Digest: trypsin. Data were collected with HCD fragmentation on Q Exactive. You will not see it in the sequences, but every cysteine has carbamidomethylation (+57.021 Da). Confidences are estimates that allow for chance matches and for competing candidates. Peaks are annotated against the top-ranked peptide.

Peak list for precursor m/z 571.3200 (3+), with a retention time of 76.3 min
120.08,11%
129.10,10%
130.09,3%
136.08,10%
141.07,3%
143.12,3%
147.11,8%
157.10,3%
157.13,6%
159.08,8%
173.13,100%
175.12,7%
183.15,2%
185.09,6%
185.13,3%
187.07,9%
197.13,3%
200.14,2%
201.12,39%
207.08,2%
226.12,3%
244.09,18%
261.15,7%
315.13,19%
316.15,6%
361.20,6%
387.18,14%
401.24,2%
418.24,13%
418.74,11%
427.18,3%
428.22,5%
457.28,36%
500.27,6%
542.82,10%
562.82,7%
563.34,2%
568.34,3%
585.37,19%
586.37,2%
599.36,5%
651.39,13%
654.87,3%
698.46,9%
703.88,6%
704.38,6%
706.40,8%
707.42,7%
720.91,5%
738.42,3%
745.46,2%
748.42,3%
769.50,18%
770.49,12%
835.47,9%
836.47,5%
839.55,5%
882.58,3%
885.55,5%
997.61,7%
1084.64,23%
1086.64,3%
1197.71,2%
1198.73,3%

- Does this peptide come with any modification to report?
  Modifications to report: none.

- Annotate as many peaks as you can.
  y1-H2O 129.10, y1-NH3 130.09, y1 147.11, int(LA-CO) 157.13, int(AD-CO) 159.08, a2 173.13, int(LA) 185.13, int(AD) 187.07, int(PV) 197.13, b2 201.12, int(DQ) 244.09, y2 261.15, int(ADQ) 315.13, b4 387.18, int(LADQ) 428.22, y4 457.28, y10^2 542.82, y5-NH3 568.34, y5 585.37, y11^2 599.36, y12-NH3^2 654.87, y6 698.46, y13^2 720.91, y7 769.50, y8 882.58, y9 997.61, y10 1084.64, y11 1197.71

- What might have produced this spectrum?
  SLADQISDIAIKPVNK
ID confidence: probable